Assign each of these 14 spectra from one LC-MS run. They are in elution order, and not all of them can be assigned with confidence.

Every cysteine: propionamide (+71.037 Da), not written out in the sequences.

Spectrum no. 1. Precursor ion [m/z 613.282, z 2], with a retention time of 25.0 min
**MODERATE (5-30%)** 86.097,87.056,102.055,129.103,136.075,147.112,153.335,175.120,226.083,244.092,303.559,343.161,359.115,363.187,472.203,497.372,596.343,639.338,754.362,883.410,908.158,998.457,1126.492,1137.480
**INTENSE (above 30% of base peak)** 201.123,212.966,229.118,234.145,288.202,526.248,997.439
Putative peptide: VENEDIYESK (prob. 99%)
Cleavages seen: 9 of 9; Species: Bos taurus; Observed mass: 1224.549 Da; Residues the ladder does not order: none
Labelled peaks: 147.112: y1 +K | 234.145: y2 +S | 363.187: y3 +E | 526.248: y4 +Y | 639.338: y5 +I | 754.362: y6 +D | 883.410: y7 +E | 997.439: y8 +N | 1126.492: y9 +E | 229.118: b2 +VE | 343.161: b3 +N | 472.203: b4 +E | 129.103: y1-H2O | 201.123: a2 | 226.083: internal-EN-H2O | 244.092: internal-EN | 86.097: immonium L/I | 87.056: immonium N | 102.055: immonium E | 136.075: immonium Y

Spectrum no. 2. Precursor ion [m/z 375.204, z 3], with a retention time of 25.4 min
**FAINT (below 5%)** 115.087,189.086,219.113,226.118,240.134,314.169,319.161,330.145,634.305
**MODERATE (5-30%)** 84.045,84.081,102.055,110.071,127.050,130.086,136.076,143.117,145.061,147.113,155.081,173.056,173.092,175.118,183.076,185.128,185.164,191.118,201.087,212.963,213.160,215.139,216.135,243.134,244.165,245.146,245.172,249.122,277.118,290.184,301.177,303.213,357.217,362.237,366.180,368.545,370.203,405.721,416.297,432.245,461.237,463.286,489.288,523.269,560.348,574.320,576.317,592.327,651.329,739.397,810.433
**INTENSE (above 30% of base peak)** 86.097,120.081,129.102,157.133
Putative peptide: ALEAFETSKK (prob. 99%)
Cleavages seen: 7 of 9; Species: Bos taurus; Observed mass: 1122.590 Da; Residues the ladder does not order: A1-L2, S8-K9
Labelled peaks: 147.113: y1 +K | 362.237: y3 +SK | 463.286: y4 +T | 592.327: y5 +E | 739.397: y6 +F | 370.203: y6++ | 810.433: y7 +A | 405.721: y7++ | 185.128: b2 +AL | 314.169: b3 +E | 129.102: y1-H2O | 130.086: y1-NH3 | 574.320: y5-H2O | 461.237: y8-H2O++ | 157.133: a2 | 173.092: internal-EA-CO | 183.076: internal-EA-H2O | 189.086: internal-TS | 191.118: internal-AF-CO | 201.087: internal-EA | 215.139: internal-LE-CO | 216.135: internal-SK | 219.113: internal-AF | 243.134: internal-LE | 249.122: internal-FE-CO | 277.118: internal-FE | 84.045: immonium E-H2O | 84.081: immonium K-NH3 | 86.097: immonium L/I | 102.055: immonium E | 120.081: immonium F

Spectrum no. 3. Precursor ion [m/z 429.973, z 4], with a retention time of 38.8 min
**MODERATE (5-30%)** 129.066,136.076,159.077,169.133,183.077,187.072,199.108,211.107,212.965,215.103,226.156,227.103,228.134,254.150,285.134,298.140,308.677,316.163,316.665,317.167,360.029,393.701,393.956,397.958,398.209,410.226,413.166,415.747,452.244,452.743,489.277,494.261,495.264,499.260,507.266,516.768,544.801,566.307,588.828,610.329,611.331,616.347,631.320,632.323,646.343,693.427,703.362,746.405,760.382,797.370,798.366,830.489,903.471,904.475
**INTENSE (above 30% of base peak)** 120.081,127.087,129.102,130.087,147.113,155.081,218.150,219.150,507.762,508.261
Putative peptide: AGPEADAQFHFTGIKK (prob. 90%)
Cleavages seen: 7 of 15; Observed mass: 1715.863 Da; Residues the ladder does not order: A1-G2, P3-A5, A7-Q8, F11-K15
Labelled peaks: 147.113: y1 +K | 693.427: y6 | 830.489: y7 +H | 415.747: y7++ | 489.277: y8++ +F | 588.828: y10++ +AQ | 646.343: y11++ +D | 397.958: y14++++ +PEA | 129.066: b2 +AG | 129.102: y1-H2O | 130.087: y1-NH3 | 544.801: y9-NH3++ | 120.081: immonium F | 398.209: y14++++ isotope

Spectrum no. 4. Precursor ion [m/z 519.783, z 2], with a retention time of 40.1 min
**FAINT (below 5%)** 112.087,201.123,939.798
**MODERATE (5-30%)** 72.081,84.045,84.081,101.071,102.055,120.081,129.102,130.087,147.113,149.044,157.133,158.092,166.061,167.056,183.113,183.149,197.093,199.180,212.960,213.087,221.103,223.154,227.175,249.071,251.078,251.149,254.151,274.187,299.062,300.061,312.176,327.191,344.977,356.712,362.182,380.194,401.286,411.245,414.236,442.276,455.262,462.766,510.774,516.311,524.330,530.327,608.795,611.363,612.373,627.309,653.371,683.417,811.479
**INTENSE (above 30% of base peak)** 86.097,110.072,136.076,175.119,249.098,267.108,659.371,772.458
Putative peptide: EHIEELLR (prob. 99%)
Cleavages seen: 6 of 7; Species: Bos taurus; Observed mass: 1037.551 Da; Residues the ladder does not order: none
Labelled peaks: 175.119: y1 +R | 401.286: y3 +LL | 530.327: y4 +E | 659.371: y5 +E | 772.458: y6 +I | 455.262: y7++ +H | 267.108: b2 +EH | 380.194: b3 +I | 158.092: y1-NH3 | 249.098: b2-H2O | 362.182: b3-H2O | 102.055: a1 | 510.774: p-H2O++ | 199.180: internal-LL-CO | 223.154: internal-HI-CO | 227.175: internal-LL | 251.149: internal-HI | 84.045: immonium E-H2O | 86.097: immonium L/I | 110.072: immonium H | 112.087: immonium R-NH3

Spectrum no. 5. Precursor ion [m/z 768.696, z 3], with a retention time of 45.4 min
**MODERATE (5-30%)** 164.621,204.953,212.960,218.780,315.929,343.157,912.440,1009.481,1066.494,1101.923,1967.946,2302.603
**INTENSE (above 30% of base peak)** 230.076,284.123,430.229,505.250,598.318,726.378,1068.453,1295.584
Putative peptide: DNLVDTHSADLGGPGEGAPAPGEK (prob. 90%)
Cleavages seen: 8 of 23; Species: Bos taurus; Observed mass: 2303.066 Da; Residues the ladder does not order: D1-N2, V4-D10, L11-G13, G15-E16, G17-A18, P19-A20, P21-K24
Labelled peaks: 430.229: y4 | 598.318: y6 +PA | 726.378: y8 +GA | 912.440: y10 +GE | 505.250: y11++ +P | 230.076: b2 +DN | 343.157: b3 +L | 1068.453: b10 | 1295.584: b13 +LGG | 284.123: internal-PGE

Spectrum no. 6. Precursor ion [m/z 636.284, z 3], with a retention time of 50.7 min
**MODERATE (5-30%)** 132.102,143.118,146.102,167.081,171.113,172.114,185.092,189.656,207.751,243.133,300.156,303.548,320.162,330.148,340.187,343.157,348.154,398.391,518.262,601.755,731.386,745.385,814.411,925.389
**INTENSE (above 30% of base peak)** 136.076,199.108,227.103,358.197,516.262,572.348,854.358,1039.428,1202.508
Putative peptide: NSGNHCGIANYPSYPEI (prob. 90%)
Cleavages seen: 6 of 16; Species: Bos taurus; Observed mass: 1905.830 Da; Residues the ladder does not order: N1-I8, P12-Y14, P15-E16
Labelled peaks: 132.102: y1 +I | 358.197: y3 +PE | 854.358: b8 | 925.389: b9 +A | 1039.428: b10 +N | 1202.508: b11 +Y | 601.755: b11++ | 243.133: y2-H2O | 340.187: y3-H2O | 143.118: internal-GI-CO | 167.081: internal-PS-H2O | 171.113: internal-GI | 185.092: internal-PS | 199.108: internal-PE-CO | 227.103: internal-PE | 330.148: internal-YPS-H2O | 348.154: internal-YPS | 136.076: immonium Y

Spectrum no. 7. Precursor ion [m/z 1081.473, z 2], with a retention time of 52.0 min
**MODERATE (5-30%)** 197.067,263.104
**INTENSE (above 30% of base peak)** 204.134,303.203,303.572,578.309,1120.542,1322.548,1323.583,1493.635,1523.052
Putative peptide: FDYSGVGNSDGNLEECTVGK (prob. 90%)
Cleavages seen: 5 of 19; Species: Bos taurus; Observed mass: 2160.931 Da; Residues the ladder does not order: F1-D2, Y3-V6, G7-D10, G11-T17, G19-K20
Labelled peaks: 204.134: y2 +GK | 303.203: y3 +V | 1120.542: y10 | 1493.635: y14 | 263.104: b2 +FD

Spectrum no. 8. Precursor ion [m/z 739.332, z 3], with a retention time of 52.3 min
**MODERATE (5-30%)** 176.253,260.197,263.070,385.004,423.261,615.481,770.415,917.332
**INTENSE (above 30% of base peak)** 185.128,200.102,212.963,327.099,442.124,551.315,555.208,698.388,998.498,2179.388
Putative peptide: AQGNQGCNGGLM[Oxidation]DNAFQYIK (prob. 90%)
Cleavages seen: 6 of 19; Observed mass: 2214.974 Da; Residues the ladder does not order: A1-Q2, G3-M12, D13-A15, I19-K20
Labelled peaks: 260.197: y2 +IK | 423.261: y3 +Y | 551.315: y4 +Q | 698.388: y5 +F | 998.498: y8 +DNA | 200.102: b2 +AQ

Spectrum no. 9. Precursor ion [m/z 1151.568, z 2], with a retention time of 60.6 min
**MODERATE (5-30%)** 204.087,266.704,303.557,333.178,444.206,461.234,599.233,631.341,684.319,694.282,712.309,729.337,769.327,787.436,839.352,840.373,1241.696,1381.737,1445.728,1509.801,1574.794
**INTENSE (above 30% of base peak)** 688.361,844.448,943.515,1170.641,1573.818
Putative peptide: GGWGSGNLGAGM[Oxidation]AGGLVGVGGIQGEK (prob. 90%)
Cleavages seen: 11 of 25; Species: Bos taurus; Observed mass: 2301.121 Da; Residues the ladder does not order: G1-L8, G9-A10, G11-M12, G14-L16, G21-I22, G24-K26
Labelled peaks: 333.178: y3 +GEK | 461.234: y4 +Q | 631.341: y6 +GI | 688.361: y7 +G | 787.436: y8 +V | 844.448: y9 +G | 943.515: y10 +V | 1170.641: y13 +GGL | 1241.696: y14 +A | 1445.728: y16 +GM[Oxidation] | 1573.818: y18 +GA | 729.337: b8 | 444.206: y4-NH3 | 1381.737: y16-CH4SO | 1509.801: y18-CH4SO | 712.309: b8-NH3 | 769.327: b9-NH3 | 840.373: b10-NH3

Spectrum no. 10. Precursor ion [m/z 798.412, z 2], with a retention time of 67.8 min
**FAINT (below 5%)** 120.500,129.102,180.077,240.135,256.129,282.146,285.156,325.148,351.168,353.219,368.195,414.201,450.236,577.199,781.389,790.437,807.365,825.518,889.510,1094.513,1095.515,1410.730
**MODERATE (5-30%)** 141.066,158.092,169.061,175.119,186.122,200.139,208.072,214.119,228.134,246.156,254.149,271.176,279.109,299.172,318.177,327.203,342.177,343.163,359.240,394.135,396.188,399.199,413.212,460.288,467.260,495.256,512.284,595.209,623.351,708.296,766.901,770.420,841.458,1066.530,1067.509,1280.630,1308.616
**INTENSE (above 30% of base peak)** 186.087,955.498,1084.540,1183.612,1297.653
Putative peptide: ANINVENAFYTLAR (prob. 99%)
Cleavages seen: 12 of 13; Species: Bos taurus; Observed mass: 1594.809 Da; Residues the ladder does not order: A1-N2
Labelled peaks: 175.119: y1 +R | 246.156: y2 +A | 359.240: y3 +L | 460.288: y4 +T | 623.351: y5 +Y | 770.420: y6 +F | 841.458: y7 +A | 955.498: y8 +N | 1084.540: y9 +E | 1183.612: y10 +V | 1297.653: y11 +N | 1410.730: y12 +I | 186.087: b2 +AN | 299.172: b3 +I | 413.212: b4 +N | 512.284: b5 +V | 1066.530: y9-H2O | 1067.509: y9-NH3 | 1280.630: y11-NH3 | 169.061: b2-NH3 | 282.146: b3-NH3 | 396.188: b4-NH3 | 495.256: b5-NH3 | 158.092: a2 | 271.176: a3 | 186.122: internal-NV-CO | 200.139: internal-NI-CO | 214.119: internal-NV | 228.134: internal-NI | 325.148: internal-NVE-H2O | 327.203: internal-INV | 342.177: internal-NIN | 343.163: internal-NVE | 414.201: internal-VENA

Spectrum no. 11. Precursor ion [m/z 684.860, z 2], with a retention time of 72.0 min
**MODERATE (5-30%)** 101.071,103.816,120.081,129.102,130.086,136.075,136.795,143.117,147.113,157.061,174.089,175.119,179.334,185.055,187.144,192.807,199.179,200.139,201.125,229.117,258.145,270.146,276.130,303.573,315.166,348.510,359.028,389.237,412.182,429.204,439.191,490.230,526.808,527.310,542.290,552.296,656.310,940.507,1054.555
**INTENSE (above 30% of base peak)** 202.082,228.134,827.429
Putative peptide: SNLNIFQYIEK (prob. 99%)
Cleavages seen: 7 of 10; Observed mass: 1367.705 Da; Residues the ladder does not order: S1-N2, F6-Q7, I9-E10
Labelled peaks: 147.113: y1 +K | 389.237: y3 +IE | 552.296: y4 +Y | 827.429: y6 +FQ | 940.507: y7 +I | 1054.555: y8 +N | 202.082: b2 +SN | 315.166: b3 +L | 429.204: b4 +N | 542.290: b5 +I | 129.102: y1-H2O | 130.086: y1-NH3 | 258.145: y2-H2O | 185.055: b2-NH3 | 412.182: b4-NH3 | 174.089: a2 | 200.139: internal-NL-CO | 228.134: internal-NL | 101.071: immonium Q | 120.081: immonium F | 136.075: immonium Y

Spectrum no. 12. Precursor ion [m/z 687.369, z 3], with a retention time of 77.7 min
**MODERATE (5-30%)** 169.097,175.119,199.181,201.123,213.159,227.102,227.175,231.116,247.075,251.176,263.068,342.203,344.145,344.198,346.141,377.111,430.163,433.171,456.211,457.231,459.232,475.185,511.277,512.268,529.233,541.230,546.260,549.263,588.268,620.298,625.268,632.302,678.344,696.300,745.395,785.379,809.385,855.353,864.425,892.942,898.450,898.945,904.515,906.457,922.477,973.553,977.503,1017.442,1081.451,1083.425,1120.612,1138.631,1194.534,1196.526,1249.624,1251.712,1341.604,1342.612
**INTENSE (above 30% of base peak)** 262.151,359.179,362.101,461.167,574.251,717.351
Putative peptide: LLIEHQGISFLLAEMAM[Oxidation]K (prob. 55%); else LLIEHQGISFLLAEM[Oxidation]AMK (prob. 35%)
Species: Bos taurus; Observed mass: 2059.085 Da
Labelled peaks under the best match: 625.268: y5 | 696.300: y6 +A | 809.385: y7 +L | 922.477: y8 +L | 227.175: b2 +LL | 904.515: b8 | 1138.631: b10 +SF | 1251.712: b11 +L | 632.302: y6-CH4SO | 745.395: y7-CH4SO | 973.553: b9-H2O | 1120.612: b10-H2O | 199.181: a2

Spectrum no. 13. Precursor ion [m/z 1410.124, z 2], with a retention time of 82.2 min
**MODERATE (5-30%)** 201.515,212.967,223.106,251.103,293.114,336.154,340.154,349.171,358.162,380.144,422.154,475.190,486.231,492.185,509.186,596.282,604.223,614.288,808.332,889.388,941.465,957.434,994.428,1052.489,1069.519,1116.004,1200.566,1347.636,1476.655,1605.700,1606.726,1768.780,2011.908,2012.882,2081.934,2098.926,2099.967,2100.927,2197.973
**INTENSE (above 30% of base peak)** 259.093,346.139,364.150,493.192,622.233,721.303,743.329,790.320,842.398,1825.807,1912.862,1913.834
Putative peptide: [Acetyl]-ASYEEVSVSGYEEFMQVVEQHSDK (prob. 99%)
Cleavages seen: 18 of 23; Species: Bos taurus; Observed mass: 2818.233 Da; Residues the ladder does not order: A1-Y3, V8-S9, S22-K24
Labelled peaks: 349.171: y3 +SDK | 486.231: y4 +H | 614.288: y5 +Q | 743.329: y6 +E | 842.398: y7 +V | 941.465: y8 +V | 1069.519: y9 +Q | 1200.566: y10 +M | 1347.636: y11 +F | 1476.655: y12 +E | 1605.700: y13 +E | 1768.780: y14 +Y | 1825.807: y15 +G | 2011.908: y17 +VS | 2098.926: y18 +S | 2197.973: y19 +V | 364.150: b3 +[Acetyl]-ASY | 493.192: b4 +E | 622.233: b5 +E | 721.303: b6 +V | 808.332: b7 +S | 994.428: b9 +VS | 596.282: y5-H2O | 1052.489: y9-NH3 | 2081.934: y18-NH3 | 346.139: b3-H2O | 604.223: b5-H2O | 790.320: b7-H2O | 889.388: b8-H2O | 336.154: a3 | 223.106: internal-SY-CO | 251.103: internal-SY | 259.093: internal-EE | 293.114: internal-YE | 358.162: internal-EEV | 380.144: internal-SYE | 422.154: internal-YEE | 509.186: internal-SYEE

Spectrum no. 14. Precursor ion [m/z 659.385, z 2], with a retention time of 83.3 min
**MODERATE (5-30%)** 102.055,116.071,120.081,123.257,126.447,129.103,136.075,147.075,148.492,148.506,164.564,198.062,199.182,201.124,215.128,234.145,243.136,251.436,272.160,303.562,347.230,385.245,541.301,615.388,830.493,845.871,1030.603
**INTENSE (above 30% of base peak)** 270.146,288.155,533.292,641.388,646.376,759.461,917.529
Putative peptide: SSLLSALLGELSK (prob. 99%)
Cleavages seen: 8 of 12; Species: Bos taurus; Observed mass: 1316.755 Da; Residues the ladder does not order: S1-L3, G9-E10, S12-K13
Labelled peaks: 234.145: y2 +SK | 347.230: y3 +L | 533.292: y5 +GE | 646.376: y6 +L | 759.461: y7 +L | 830.493: y8 +A | 917.529: y9 +S | 288.155: b3 +SSL | 129.103: y1-H2O | 270.146: b3-H2O | 541.301: b6-H2O | 147.075: a2 | 201.124: internal-SL | 272.160: internal-LSA | 385.245: internal-LLSA | 102.055: immonium E

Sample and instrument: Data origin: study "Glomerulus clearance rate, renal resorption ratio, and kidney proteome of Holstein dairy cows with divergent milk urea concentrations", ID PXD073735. Sample source (organism): Bos taurus. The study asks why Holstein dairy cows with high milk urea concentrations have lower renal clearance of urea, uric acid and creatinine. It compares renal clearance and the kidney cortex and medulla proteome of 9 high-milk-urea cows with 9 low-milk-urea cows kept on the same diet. Conditions of this sample: strain: German Holstein; material: kidney cortex and medulla; medium: total mixed ration, 15% crude protein. The sample was digested using trypsin. Data were collected on Q Exactive HF.